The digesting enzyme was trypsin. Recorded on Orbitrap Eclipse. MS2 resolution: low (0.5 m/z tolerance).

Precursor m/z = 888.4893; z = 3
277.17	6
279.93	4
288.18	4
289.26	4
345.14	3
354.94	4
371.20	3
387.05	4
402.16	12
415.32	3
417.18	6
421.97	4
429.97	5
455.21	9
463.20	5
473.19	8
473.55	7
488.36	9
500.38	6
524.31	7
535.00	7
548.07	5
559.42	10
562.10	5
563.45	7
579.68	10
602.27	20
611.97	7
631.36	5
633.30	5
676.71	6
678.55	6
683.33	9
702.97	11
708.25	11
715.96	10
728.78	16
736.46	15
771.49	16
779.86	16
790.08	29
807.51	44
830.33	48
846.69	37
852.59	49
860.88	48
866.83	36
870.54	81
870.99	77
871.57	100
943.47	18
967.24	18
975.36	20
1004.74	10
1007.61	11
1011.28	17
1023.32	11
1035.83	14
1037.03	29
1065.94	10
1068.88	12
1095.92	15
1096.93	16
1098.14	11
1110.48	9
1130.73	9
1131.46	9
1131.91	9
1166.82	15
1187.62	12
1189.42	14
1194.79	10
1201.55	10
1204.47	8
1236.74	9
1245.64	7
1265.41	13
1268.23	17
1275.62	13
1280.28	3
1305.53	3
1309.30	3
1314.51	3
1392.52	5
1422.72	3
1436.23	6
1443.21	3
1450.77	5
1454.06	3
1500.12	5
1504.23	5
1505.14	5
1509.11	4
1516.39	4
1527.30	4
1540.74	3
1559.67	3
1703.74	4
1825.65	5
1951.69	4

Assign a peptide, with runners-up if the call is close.
KFILELIETVYEEILDLEANLR
Assignment confidence: 0.99

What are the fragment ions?
288.18 (y2), 371.20 (b3-H2O), 402.16 (y3), 455.21 (y4-H2O), 473.19 (y4), 602.27 (y5), 631.36 (b5), 779.86 (y13-H2O(2+)), 830.33 (y7), 860.88 (b14(2+)), 943.47 (y8), 975.36 (b16(2+)), 1095.92 (b18(2+)), 1131.91 (b19(2+)), 1194.79 (y20(2+)), 1268.23 (y21(2+)), 1314.51 (y11)

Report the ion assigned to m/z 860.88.
mz=860.88; ion=b14(2+); description=the first 14 residues (KFILELIETVYEEI), charge 2+